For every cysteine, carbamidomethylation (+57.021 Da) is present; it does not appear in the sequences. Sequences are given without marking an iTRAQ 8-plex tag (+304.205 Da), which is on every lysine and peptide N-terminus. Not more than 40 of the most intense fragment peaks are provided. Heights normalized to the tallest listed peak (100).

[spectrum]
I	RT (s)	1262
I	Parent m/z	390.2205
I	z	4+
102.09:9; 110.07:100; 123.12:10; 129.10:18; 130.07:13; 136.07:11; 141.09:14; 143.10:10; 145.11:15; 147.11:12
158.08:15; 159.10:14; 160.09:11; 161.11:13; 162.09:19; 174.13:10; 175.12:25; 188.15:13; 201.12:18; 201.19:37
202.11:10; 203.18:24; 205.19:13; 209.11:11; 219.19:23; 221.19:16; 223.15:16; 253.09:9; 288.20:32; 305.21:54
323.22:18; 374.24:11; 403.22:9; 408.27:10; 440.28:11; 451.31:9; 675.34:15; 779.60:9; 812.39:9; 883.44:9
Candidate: TGVLAHLEEER
Reliability: 0.90
Other contenders: none in contention
Mods: only the fixed ones; Calculated monoisotopic mass: 1556.8465 Da; Explained intensity: 30%; Backbone bonds with an ion: 4 of 10; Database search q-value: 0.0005; Species: Felis catus; Neutral mass: 1556.853 Da; Order taken from the database: T1-L4, L7-E10
Fragment matches: 175.12 [y1]; 675.34 [y5]; 812.39 [y6]; 883.44 [y7]; 110.07 [immonium H]; 305.21 [tag ion]

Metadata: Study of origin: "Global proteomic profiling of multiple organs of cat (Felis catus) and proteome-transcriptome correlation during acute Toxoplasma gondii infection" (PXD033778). The sample was taken from Felis catus. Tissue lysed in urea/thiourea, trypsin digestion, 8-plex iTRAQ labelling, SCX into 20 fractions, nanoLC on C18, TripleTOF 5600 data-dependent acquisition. Sample conditions: time: 7 days post-infection. enzyme=trypsin. Spectrometer: TripleTOF 5600.